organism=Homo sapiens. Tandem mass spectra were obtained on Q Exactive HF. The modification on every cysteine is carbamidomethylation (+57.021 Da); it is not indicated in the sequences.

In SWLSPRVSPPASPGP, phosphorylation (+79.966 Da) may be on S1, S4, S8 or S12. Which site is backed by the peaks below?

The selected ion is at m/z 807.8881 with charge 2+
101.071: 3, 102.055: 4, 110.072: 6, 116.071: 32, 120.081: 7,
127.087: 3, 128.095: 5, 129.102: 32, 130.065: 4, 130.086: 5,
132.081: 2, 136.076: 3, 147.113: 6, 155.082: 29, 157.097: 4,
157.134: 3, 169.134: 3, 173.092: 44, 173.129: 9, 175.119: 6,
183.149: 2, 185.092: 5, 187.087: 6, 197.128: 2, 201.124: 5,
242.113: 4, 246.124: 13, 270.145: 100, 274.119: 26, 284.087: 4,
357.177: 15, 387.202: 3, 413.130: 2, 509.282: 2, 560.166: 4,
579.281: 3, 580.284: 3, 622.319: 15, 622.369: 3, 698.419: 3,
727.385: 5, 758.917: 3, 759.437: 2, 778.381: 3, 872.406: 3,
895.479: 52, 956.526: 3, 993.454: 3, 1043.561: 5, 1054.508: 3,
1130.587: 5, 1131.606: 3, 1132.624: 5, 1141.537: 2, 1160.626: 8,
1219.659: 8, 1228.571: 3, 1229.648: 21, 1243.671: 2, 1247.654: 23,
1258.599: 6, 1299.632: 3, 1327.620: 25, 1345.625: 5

S8, not S4, is consistent with b6 at 727.385 and y11 at 1141.537. The evidence from y4 at 357.177, b8 at 993.454 and b11 at 1258.599 fits S8 and not S12. A fit to b2 at 274.119, b3 at 387.202 and b6 at 727.385 is obtained with S8 and not with S1. The site of modification is S8; the peptide is SWLSPRVS[+79.9663]PPASPGP.

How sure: 0.99
Peak identities: y1 (116.07); y2 (173.09); y3 (270.15); y4 (357.18); y7 (622.32); y11 (1141.54); y12 (1228.57); b2 (274.12); b3 (387.20); b6 (727.39); b8 (993.45); b11 (1258.60); b12 (1345.63); y2-H2O (155.08); y11-H3PO4 (1043.56); y12-H3PO4 (1130.59); y13-H3PO4 (1243.67); b8-H3PO4 (895.48); b11-H3PO4 (1160.63); b12-H3PO4 (1247.65); b12-H2O (1327.62); a2 (246.12); internal SP-CO (157.10); internal LS-CO (173.13); internal SP (185.09); internal LS (201.12); internal SPG (242.11); y12-H3PO4 iso1 (1131.61)